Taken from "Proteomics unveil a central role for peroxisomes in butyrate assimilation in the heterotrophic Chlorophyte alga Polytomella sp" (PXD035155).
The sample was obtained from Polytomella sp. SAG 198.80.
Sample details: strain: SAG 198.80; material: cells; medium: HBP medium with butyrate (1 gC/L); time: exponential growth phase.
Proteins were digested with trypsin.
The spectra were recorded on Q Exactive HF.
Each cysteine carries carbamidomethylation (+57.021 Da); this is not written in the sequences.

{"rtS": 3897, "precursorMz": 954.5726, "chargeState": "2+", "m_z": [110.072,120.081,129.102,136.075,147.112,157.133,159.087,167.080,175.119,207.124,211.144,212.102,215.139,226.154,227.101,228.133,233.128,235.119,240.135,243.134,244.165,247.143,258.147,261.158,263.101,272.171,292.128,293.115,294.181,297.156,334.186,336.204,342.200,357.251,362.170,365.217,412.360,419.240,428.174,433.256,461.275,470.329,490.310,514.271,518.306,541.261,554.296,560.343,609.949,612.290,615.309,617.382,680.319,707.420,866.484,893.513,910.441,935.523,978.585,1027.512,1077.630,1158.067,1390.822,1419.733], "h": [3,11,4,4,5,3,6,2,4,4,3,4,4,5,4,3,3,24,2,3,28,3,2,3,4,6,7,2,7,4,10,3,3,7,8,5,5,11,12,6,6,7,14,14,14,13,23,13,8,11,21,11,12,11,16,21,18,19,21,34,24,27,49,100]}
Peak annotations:
* 147.112 = y1
* 244.165 = y2
* 357.251 = y3
* 470.329 = y4
* 1390.822 = y12
* 419.240 = b4
* 518.306 = b5
* 617.382 = b6
* 433.256 = b8++
* 978.585 = b9
* 1077.630 = b10
* 129.102 = y1-H2O
* 226.154 = y2-H2O
* 157.133 = a2
* 490.310 = a5
* 334.186 = internal PHV
* 336.204 = internal HVV
* 342.200 = internal DLL
* 362.170 = internal FVD
* 461.275 = internal VFTL
* 110.072 = immonium H
* 120.081 = immonium F
Matches:
1) IAPHVVFTLVFVDLLPK 99%
Mods: none; Monoisotopic mass: 1907.1284 Da; Intensity explained: 34%; Cleavages seen: 10 of 16; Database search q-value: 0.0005; From protein: Uncharacterized protein (PPAR00522_LOCUS8147, A0A6U0UXS4); Position in protein: 276-292